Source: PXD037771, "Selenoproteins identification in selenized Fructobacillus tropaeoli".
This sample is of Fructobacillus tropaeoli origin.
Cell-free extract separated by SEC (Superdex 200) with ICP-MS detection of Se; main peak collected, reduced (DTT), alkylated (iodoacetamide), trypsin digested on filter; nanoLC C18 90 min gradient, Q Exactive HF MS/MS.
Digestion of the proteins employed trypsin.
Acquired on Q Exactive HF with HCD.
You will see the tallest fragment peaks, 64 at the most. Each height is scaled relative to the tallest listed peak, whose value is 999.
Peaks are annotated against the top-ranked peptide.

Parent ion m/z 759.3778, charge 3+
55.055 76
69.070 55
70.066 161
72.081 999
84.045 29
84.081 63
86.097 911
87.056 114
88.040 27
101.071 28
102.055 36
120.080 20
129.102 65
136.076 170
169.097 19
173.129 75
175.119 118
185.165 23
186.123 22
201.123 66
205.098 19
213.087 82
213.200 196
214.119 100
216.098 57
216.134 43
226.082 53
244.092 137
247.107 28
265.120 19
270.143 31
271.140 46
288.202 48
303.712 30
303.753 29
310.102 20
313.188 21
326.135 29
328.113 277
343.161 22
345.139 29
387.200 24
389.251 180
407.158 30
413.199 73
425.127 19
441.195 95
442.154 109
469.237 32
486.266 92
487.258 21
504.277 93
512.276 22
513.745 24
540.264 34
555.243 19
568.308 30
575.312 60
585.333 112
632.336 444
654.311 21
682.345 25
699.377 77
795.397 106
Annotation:
immonium P 70.066
immonium V 72.081
immonium E-H2O 84.045
immonium K-NH3 84.081
immonium L/I 86.097
immonium N 87.056
immonium D 88.040
immonium E 102.055
immonium Y 136.076
y1 175.119
y3-H2O^2+ 186.123
int. PD 213.087
int. NV 214.119
int. NE-CO 216.098
b2 216.134
int. NE-H2O 226.082
int. NE 244.092
int. GNV 271.140
y2 288.202
int. NVV 313.188
int. PDD 328.113
int. VNE 343.161
int. GADT 345.139
b4 387.200
y3 389.251
int. NEY 407.158
int. PDDI 441.195
int. NPDD 442.154
b5-NH3 469.237
b5 486.266
y4 504.277
b10^2+ 513.745
int. PDDIV 540.264
b6-NH3 568.308
y5 575.312
b6 585.333
y6 632.336
int. PDDIVN 654.311
b7-NH3 682.345
b7 699.377
y7 795.397
Shortlist: {"SKGNVVNPDDIVNEYGADTLR": "99%"}
Modifications: none
Molecular formula: C96H154N28O36
Error: +1.5 ppm
Intensity explained: 84%
Bonds covered: 13 of 20
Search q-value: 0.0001
Protein: Leucine--tRNA ligase (leuS, A0ABN9YPF6)
Organism: Fructobacillus tropaeoli
Observed mass: 2275.112 Da